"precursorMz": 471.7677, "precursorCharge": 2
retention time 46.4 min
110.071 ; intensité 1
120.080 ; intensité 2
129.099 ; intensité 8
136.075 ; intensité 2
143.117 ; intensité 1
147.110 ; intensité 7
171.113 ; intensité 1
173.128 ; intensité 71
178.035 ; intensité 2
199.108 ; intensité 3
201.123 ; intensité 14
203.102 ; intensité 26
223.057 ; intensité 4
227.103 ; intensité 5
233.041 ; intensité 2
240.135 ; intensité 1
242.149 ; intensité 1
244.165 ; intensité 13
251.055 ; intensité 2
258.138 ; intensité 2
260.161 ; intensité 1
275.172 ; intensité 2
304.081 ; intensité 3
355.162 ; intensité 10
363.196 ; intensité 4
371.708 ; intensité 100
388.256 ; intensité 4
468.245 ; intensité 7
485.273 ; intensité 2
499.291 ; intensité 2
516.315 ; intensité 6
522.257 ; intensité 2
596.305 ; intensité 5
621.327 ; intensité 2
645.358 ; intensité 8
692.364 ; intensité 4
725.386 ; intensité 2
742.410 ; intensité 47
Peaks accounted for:
y2 275.17
y3 388.26
y4 516.32
y5 645.36
y6 742.41
y6++ 371.71
b2 201.12
y4-NH3 499.29
y6-NH3 725.39
y6-NH3++ 363.20
a2 173.13
int PE-CO 199.11
int PE 227.10
int QL 242.15
int PEQ 355.16
int LPEQ 468.25
int PEQLQ 596.31
Top hit: SLPEQLQK (99%)
Modified residues: none
Formula: C41H71N11O14
Monoisotopic mass: 941.5182 Da
Share of listed intensity explained: 77%
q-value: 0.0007
Species: Heligmosomoides polygyrus
Order not fixed by the main ion series: S1-L2, Q7-K8

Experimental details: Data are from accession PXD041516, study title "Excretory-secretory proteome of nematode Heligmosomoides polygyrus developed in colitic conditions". Source organism: Heligmosomoides polygyrus bakeri. The sample: material: excretory-secretory products; time: L4 stage (6 days post infection). The sample was digested using trypsin. These spectra were measured on LTQ Orbitrap Elite.